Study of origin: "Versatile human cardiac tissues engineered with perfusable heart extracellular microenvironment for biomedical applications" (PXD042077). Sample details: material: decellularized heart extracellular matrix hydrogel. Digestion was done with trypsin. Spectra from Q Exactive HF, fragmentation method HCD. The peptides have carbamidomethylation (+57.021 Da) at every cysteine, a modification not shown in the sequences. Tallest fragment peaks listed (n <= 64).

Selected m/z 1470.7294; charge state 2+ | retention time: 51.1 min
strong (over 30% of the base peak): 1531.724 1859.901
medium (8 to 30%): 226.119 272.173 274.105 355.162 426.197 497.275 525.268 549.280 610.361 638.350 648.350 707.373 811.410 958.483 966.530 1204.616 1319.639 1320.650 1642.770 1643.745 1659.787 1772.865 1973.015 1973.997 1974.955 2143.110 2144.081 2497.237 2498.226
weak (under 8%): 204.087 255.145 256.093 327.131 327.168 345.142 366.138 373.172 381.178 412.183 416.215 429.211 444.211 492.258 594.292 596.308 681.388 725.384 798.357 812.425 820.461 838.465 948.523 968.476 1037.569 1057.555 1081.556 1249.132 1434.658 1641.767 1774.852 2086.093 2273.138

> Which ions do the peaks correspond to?
272.173 → y2
492.258 → y4
549.280 → y5
648.350 → y6
811.410 → y7
958.483 → y8
1057.555 → y9
1204.616 → y10
1319.639 → y11
1434.658 → y12
1531.724 → y13
1659.787 → y14
1772.865 → y15
1859.901 → y16
1973.015 → y17
2086.093 → y18
2143.110 → y19
2497.237 → y23
1249.132 → y23 2+
274.105 → b3
373.172 → b4
444.211 → b5
798.357 → b9
968.476 → b11
1081.556 → b12
255.145 → y2-NH3
1641.767 → y14-H2O
1642.770 → y14-NH3
256.093 → b3-H2O
355.162 → b4-H2O
426.197 → b5-H2O
416.215 → a5
226.119 → int. QP
412.183 → int. PGAEG
525.268 → int. PGAEGL
1320.650 → y11 13C
2498.226 → y23 13C

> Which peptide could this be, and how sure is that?
GDTVAPGAEGLLSLQPDDFVFYVGGYPR
Chance of being right: 99%

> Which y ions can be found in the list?
y2, y4, y5, y6, y7, y8, y9, y10, y11, y12, y13, y14, y15, y16, y17, y18, y19 and y23.

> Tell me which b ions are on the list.
b3, b4, b5, b9, b11 and b12.